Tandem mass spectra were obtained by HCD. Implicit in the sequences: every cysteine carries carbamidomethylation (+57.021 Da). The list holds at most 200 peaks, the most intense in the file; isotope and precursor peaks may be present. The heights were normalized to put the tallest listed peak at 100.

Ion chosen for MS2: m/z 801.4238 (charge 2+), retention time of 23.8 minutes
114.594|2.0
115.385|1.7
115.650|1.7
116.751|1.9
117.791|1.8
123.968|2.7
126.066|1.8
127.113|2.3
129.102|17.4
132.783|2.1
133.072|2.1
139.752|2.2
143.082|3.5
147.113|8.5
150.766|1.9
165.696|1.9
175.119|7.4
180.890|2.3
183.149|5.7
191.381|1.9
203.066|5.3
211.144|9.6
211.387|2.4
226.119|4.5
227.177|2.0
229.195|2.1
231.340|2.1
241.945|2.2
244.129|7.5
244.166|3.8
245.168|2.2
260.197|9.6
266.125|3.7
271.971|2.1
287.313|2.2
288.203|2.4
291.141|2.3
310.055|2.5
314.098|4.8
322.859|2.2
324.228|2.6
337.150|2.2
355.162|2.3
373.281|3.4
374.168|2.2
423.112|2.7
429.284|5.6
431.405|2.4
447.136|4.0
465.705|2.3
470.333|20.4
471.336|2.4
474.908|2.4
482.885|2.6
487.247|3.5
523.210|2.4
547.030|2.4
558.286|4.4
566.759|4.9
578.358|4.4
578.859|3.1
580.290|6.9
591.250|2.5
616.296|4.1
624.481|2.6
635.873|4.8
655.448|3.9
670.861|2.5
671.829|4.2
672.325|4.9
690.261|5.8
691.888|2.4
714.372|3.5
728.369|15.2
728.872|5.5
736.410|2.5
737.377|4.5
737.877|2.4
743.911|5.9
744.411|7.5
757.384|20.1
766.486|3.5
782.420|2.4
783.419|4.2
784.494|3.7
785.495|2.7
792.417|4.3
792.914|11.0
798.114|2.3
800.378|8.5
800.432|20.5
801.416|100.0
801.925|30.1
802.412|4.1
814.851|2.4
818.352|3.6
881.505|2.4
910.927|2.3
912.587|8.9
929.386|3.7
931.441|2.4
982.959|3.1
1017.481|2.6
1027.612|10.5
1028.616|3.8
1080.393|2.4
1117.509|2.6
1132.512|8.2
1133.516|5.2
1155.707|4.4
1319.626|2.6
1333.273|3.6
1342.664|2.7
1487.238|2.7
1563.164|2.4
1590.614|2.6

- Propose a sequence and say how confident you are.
  DSEDKDKEGKPLLK (confident, 99%)

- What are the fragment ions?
  470.333: y4
129.102: y1-H2O
728.369: b13++
792.914: precursor-NH3++
1027.612: y9
211.144: internal PL
260.197: y2
912.587: y8
147.113: y1
1132.512: b10
244.129: internal DK
744.411: y13++ M+1
743.911: y13++
690.261: b6
183.149: internal PL-CO
728.872: b13++ M+1
203.066: b2
1133.516: b10 M+1
566.759: b10++
672.325: b12++ M+1
635.873: y11++
314.098: b3-H2O
1155.707: y10
578.358: y10++
792.417: precursor-H2O++
671.829: b12++
447.136: b4
655.448: y6
1028.616: y9 M+1
929.386: b8-H2O
784.494: y7
818.352: b7
766.486: y7-H2O
373.281: y3
578.859: y10++ M+1
785.495: y7 M+1
324.228: internal PLL
471.336: y4 M+1
227.177: internal LL

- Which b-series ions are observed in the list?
  b2, b4, b6, b7, b10, b12 and b13.

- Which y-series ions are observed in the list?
  y1, y2, y3, y4, y6, y7, y8, y9, y10, y11 and y13.

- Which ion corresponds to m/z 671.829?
  At m/z 671.829 the ion is b12++, which denotes the first 12 residues (DSEDKDKEGKPL), charge 2+.